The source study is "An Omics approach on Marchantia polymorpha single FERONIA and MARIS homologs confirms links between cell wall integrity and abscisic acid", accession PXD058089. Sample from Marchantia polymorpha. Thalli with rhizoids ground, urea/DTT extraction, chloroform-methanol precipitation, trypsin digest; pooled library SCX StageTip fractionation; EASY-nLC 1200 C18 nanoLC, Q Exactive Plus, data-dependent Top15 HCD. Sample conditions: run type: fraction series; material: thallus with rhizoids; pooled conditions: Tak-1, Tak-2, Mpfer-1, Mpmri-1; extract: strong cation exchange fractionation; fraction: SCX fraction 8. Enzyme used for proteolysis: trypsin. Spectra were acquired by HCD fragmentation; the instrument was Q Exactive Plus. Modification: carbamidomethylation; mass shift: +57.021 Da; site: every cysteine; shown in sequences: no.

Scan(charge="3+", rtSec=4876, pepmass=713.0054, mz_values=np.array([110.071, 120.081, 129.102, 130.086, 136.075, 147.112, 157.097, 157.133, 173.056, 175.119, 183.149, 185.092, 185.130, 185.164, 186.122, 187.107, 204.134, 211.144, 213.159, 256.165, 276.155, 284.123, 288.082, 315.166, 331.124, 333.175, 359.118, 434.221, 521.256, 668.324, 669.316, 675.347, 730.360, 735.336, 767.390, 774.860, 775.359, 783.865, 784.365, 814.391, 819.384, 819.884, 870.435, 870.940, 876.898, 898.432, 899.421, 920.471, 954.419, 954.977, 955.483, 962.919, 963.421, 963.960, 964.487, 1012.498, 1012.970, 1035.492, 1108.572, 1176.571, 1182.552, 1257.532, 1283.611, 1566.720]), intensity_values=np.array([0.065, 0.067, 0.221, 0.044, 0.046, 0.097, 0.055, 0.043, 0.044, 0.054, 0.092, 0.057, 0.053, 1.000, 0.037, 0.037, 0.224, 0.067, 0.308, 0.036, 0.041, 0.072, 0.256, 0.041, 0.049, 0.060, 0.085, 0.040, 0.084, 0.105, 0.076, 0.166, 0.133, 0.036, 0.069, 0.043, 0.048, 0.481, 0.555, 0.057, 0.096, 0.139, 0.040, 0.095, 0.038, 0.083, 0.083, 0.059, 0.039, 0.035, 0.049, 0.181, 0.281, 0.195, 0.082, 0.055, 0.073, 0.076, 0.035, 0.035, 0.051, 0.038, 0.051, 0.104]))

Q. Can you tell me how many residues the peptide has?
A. A total of 20 residues.

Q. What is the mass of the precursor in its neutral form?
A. 2135.994 Da, the result of (m/z minus 1.00728) times 3.

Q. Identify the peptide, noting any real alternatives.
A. IVGDDAPGETFHMVFSTEGK - confident, 99%

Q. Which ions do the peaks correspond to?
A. a2 (185.164) | y14(2+) M+1 (784.365) | y14(2+) (783.865) | b2 (213.159) | y18(2+) M+1 (963.421) | internal-GDD (288.082) | y2 (204.134) | y1-18 (129.102) | y18(2+) (962.919) | y15(2+) M+1 (819.884) | b7 (668.324) | y14 (1566.720) | y1 (147.112) | y15(2+) (819.384) | internal-GDDA (359.118) | y5 (521.256) | y8 (898.432) | y9 (1035.492) | internal-DAP (284.123) | y7 (767.390) | F immonium (120.081) | H immonium (110.071) | y3 (333.175) | internal-VG (157.097) | y11 (1283.611) | y10 (1182.552) | y14-17(2+) (775.359) | internal-GD (173.056) | y1-17 (130.086) | y14-18(2+) (774.860) | y3-18 (315.166) | y4 (434.221) | y16(2+) (876.898) | y2-18 (186.122) | y2-17 (187.107) | b14(2+) (735.336)

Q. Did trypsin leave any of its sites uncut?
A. Zero missed sites.

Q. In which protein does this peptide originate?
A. Ferredoxin--NADP reductase, chloroplastic (AXG93_3612s1120, A0A176WBD1), residues 107 to 126.

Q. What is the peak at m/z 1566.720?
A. The m/z 1566.720 peak is y14, meaning the last 14 residues (PGETFHMVFSTEGK), charge 1+.